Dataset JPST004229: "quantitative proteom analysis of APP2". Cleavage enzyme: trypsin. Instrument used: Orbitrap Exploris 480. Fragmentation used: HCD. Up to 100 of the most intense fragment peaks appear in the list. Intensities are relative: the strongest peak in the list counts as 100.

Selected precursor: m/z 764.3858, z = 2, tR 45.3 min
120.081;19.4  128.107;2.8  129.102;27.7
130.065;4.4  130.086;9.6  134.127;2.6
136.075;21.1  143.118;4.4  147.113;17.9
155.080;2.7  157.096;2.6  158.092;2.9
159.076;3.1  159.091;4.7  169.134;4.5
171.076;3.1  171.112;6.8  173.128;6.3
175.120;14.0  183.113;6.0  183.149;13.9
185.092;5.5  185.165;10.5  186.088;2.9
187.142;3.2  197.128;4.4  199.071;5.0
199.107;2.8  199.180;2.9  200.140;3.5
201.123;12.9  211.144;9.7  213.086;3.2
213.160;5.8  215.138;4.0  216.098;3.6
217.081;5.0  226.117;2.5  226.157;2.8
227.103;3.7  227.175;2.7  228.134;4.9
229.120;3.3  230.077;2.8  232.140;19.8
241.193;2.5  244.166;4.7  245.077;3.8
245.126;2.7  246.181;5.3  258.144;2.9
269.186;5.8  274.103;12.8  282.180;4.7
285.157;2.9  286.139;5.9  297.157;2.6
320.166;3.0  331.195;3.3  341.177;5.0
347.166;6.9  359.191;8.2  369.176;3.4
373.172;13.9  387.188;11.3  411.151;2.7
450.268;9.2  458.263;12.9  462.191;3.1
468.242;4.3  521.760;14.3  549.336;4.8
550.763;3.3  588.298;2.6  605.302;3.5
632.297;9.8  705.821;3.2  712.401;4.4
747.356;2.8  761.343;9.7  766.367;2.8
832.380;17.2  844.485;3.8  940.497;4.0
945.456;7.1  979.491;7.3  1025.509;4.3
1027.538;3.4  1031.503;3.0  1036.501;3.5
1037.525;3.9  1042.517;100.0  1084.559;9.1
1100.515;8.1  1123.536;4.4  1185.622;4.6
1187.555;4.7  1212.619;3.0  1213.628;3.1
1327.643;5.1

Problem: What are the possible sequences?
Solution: VTDGLPLAEGLDDGR
Match probability: 0.99

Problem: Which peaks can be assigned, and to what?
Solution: 175.120 (y1); 232.140 (y2); 347.166 (y3); 462.191 (y4); 632.297 (y6); 761.343 (y7); 832.380 (y8); 945.456 (y9); 1042.517 (y10); 521.760 (y10++); 1212.619 (y12); 1327.643 (y13); 201.123 (b2); 373.172 (b4); 158.092 (y1-NH3); 183.113 (b2-H2O); 468.242 (b5-H2O); 173.128 (a2); 274.103 (internal-TDG); 282.180 (internal-PLA); 286.139 (internal-DGL); 387.188 (internal-TDGL); 1213.628 (y12 isotope)

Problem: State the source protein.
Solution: 25.3 kDa vesicle transport protein SEC22-1 (SEC221, Q94AU2), residues 10 to 24; it is shared, with other genes numbering 1.

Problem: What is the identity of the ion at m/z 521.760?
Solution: m/z 521.760 is labelled y10++, which refers to the last 10 residues (PLAEGLDDGR), charge 2+.

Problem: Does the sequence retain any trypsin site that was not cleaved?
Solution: No site was missed.